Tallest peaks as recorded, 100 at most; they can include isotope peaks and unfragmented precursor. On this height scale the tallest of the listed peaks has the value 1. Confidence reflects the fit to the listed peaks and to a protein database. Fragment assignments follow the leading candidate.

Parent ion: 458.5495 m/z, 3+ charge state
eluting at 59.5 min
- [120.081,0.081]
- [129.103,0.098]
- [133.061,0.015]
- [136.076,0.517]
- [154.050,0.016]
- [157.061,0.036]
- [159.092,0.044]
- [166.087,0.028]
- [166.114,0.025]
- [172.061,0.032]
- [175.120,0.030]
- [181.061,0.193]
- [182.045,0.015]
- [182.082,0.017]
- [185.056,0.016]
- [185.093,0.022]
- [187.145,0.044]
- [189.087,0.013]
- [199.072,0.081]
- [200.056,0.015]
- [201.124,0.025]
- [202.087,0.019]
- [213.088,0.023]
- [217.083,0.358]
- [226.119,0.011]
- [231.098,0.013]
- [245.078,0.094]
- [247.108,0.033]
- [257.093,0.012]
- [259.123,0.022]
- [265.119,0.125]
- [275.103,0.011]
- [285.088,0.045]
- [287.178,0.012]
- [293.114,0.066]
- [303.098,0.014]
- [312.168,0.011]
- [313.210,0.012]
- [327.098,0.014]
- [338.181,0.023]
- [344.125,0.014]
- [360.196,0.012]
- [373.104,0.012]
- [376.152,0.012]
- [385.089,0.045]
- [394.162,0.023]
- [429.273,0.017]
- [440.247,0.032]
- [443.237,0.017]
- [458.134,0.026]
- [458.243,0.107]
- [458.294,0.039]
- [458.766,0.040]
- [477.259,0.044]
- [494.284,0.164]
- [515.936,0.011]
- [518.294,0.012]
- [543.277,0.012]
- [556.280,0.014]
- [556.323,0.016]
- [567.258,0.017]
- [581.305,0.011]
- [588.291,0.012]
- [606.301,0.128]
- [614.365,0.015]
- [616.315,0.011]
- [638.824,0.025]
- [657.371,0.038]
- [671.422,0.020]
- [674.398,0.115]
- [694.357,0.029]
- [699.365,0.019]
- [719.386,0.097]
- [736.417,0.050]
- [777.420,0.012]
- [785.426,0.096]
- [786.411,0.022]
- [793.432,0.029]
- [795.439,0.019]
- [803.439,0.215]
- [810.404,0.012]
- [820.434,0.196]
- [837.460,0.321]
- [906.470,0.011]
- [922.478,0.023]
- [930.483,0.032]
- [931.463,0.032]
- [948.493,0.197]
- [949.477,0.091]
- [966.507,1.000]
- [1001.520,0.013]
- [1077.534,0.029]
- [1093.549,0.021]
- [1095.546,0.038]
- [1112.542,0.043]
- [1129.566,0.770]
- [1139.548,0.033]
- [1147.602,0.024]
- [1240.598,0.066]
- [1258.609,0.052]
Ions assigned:
ion	m/z
immonium Y	136.076
y1	182.082
int. ET-H2O	213.088
a2	217.083
int. ET	231.098
b2	245.078
int. EY-CO	265.119
int. EY-H2O	275.103
int. EY	293.114
y4²⁺	312.168
int. RR	313.210
y2	338.181
y5-NH3²⁺	360.196
int. YET-H2O	376.152
int. YET	394.162
y3-NH3	477.259
y3	494.284
y8-H2O²⁺	556.280
y4-NH3	606.301
y5-NH3	719.386
y5	736.417
y6-NH3	820.434
y6	837.460
y7-H2O	948.493
y7-NH3	949.477
y7	966.507
y8-NH3	1112.542
y8	1129.566
y9-H2O	1240.598
y9	1258.609
Peptide: DEYETLERRY (secure)
Modifications: none
Monoisotopic mass: 1372.6259 Da
Error: +0.6 ppm
Cleavages seen: 9 of 9
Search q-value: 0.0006
Taxon: Homo sapiens
Neutral mass: 1372.627 Da
Order not shown by the fragments: none

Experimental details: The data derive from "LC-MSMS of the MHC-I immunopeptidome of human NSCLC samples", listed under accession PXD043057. Organism of origin: Homo sapiens. Conditions of this sample: material: lung tumor tissue; clinical group: non-small cell lung carcinoma; extract: MHC class I immunoprecipitation (W6/32), eluted peptides. The peptides under study were measured in the absence of a protease digestion step. For these measurements the instrument was orbitrap.